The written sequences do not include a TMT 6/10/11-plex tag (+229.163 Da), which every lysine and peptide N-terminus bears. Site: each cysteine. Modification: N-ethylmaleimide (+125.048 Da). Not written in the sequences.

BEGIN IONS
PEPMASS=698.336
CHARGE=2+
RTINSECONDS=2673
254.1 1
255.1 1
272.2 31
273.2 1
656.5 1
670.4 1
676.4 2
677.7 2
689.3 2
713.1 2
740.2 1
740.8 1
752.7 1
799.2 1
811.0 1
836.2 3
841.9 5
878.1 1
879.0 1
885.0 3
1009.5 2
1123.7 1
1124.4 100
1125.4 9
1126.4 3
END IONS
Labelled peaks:
y2	272.2
parent-H2O 2+	689.3
b6	1009.5
b7	1124.4
b7 isotope	1125.4
Top hit: AFCGFEDPR
Assignment confidence: very likely
PTMs: only the fixed ones
Formula: C60[13C]4H91N14[15N]O18S
Monoisotopic mass: 1394.6492 Da
Intensity explained: 80%
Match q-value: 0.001
Organism: Mus musculus

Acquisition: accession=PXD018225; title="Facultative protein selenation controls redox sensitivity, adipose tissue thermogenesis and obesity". The specimen is from Mus musculus. The peptides come from proteins digested with trypsin. Recorded with CID fragmentation (instrument: LTQ Orbitrap Velos). Fragment m/z values are accurate only to about 0.5.